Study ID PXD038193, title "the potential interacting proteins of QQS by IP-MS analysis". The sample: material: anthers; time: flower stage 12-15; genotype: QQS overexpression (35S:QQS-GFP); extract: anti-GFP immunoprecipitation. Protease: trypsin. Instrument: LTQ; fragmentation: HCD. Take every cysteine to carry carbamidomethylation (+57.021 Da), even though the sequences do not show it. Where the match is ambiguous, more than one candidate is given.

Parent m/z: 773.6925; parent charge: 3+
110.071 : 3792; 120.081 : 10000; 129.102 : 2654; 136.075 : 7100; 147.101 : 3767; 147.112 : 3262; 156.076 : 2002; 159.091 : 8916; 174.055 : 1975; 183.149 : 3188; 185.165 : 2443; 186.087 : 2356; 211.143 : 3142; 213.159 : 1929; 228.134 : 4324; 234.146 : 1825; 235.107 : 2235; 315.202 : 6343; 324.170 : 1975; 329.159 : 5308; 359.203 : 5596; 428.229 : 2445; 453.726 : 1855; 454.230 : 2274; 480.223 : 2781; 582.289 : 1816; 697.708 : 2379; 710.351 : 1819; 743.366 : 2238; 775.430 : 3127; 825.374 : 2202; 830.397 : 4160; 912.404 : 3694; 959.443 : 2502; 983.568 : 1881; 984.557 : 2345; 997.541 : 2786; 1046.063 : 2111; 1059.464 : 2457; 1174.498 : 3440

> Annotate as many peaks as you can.
120.081 -> immonium F, 129.102 -> y1-H2O, 136.075 -> immonium Y, 147.112 -> y1, 159.091 -> immonium W, 186.087 -> int. GQ, 228.134 -> int. NI, 234.146 -> y2, 235.107 -> int. YA, 329.159 -> b3, 428.229 -> b4, 582.289 -> y5, 710.351 -> y6, 825.374 -> y7, 912.404 -> y8, 1059.464 -> y9, 1174.498 -> y10

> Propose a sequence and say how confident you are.
AAWVAGQYANIDFSDQSNFSK
Assignment confidence: 99%
Other candidates: none in contention
Further peaks fit a co-eluting peptide: M(ox)GINPIMMSAGELESGNAGEPAK (3+), giving 315.202 -> y3, 743.366 -> y8, 830.397 -> y9, 959.443 -> y10